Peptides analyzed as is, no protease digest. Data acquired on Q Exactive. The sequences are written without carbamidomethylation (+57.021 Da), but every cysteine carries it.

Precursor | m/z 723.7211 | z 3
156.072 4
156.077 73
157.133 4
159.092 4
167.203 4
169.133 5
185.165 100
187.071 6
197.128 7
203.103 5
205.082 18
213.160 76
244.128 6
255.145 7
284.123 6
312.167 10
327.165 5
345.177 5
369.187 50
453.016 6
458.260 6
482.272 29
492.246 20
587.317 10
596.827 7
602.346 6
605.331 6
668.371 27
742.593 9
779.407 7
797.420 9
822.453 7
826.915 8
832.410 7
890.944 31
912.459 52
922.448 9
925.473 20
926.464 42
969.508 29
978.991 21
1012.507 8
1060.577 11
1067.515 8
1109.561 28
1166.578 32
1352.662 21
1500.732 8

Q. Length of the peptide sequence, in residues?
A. Residue count: 21.

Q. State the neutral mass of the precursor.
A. It is 2168.141 Da, since (m/z − 1.00728) × 3 gives that value.

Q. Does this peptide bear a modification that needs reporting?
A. No, nothing to report.

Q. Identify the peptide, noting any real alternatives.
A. VLITDKFWGPSGAESVIGGVH 0.90

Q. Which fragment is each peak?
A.
y1 156.077
y2 255.145
y3 312.167
y4 369.187
y5 482.272
y7 668.371
y8 797.420
y10 925.473
y11 1012.507
y12 1109.561
y13 1166.578
y14 1352.662
y18^2+ 922.448
y19^2+ 978.991
b2 213.160
b9 1060.577
y8-H2O 779.407
a2 185.165
DK internal 244.128
TDK-H2O internal 327.165
TDK internal 345.177
ITDK internal 458.260
TDKF internal 492.246
imm W 159.092

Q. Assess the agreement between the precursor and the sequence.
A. m/z (calc) = 723.7161; error = +6.8 ppm.

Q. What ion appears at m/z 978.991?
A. Ion: y19^2+. m/z: 978.991. Corresponds to the last 19 residues (ITDKFWGPSGAESVIGGVH), charge 2+.

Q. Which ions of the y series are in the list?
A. y1, y2, y3, y4, y5, y7, y8, y10, y11, y12, y13, y14, y18 and y19.